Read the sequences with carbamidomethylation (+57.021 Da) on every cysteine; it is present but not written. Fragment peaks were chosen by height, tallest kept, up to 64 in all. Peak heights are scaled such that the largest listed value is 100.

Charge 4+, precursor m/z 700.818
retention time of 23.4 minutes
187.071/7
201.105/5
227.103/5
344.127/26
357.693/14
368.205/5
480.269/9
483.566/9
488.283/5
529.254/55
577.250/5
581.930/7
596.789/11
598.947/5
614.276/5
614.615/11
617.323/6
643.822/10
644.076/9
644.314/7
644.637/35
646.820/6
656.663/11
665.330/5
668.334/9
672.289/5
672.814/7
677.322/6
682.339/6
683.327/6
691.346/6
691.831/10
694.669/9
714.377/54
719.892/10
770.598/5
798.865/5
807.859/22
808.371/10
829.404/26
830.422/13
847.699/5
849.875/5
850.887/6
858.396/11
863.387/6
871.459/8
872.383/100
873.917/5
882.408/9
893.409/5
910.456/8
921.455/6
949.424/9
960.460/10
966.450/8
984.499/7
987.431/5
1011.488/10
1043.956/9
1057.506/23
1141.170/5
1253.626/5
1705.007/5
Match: GPGRPAHNSHPTTCSGEPMDPEEIAR [0.90]
Mods: only the fixed ones
Formula: C114H178N38O41S2
Order taken from the database: G1-R4, P5-H10, P11-G16, E23-R26
Explained peaks:
| m/z | ion |
|---|---|
| 187.071 | internal GE |
| 227.103 | internal EP |
| 344.127 | internal PMD |
| 357.693 | y6 2+ |
| 368.205 | b4 |
| 488.283 | y4 |
| 529.254 | y9 2+ |
| 581.930 | b17 3+ |
| 596.789 | b12-NH3 2+ |
| 614.276 | b18 3+ |
| 614.615 | b18 3+ isotope |
| 617.323 | y5 |
| 646.820 | b13-H2O 2+ |
| 714.377 | y6 |
| 798.865 | b16-H2O 2+ |
| 807.859 | b16 2+ |
| 829.404 | y7 |
| 863.387 | b17-H2O 2+ |
| 872.383 | b17 2+ |
| 960.460 | y8 |
| 1011.488 | b10 |
| 1043.956 | b20 2+ |
| 1057.506 | y9 |

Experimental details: Recorded for this sample: run type: standard. How were the ions fragmented? By HCD. Source: synthetic peptides.